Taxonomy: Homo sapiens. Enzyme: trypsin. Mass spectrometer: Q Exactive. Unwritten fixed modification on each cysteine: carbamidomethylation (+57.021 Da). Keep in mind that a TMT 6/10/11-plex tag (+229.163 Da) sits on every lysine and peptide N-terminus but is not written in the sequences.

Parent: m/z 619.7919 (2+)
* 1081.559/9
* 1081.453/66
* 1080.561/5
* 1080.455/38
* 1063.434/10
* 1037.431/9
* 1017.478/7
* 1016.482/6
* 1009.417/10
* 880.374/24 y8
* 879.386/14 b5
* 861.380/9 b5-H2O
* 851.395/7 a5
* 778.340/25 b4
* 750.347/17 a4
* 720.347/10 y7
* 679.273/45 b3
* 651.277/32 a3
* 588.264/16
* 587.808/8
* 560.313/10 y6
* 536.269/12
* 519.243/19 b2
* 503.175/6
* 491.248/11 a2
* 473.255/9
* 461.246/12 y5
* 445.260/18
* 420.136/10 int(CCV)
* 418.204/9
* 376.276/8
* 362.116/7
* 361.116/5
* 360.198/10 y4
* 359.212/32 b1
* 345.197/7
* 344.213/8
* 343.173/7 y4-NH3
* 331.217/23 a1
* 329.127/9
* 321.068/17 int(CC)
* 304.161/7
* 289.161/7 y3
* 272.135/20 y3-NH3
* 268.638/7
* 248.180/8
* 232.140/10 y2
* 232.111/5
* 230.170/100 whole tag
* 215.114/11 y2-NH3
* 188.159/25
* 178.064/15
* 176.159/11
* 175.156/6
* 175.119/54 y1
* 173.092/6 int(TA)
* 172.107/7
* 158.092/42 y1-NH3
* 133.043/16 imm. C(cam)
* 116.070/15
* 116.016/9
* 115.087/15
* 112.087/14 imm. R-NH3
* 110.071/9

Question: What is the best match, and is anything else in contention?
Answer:
* ECCVTAGGR (0.99)

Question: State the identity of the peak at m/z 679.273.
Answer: The peak at m/z 679.273 is b3: the first 3 residues (ECC), charge 1+.

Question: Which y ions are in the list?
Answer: y1, y2, y3, y4, y5, y6, y7 and y8.

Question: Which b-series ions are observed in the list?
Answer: b1, b2, b3, b4 and b5.

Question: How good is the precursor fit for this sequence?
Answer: Since the calculated m/z is 619.7946, the error works out to -4.3 ppm.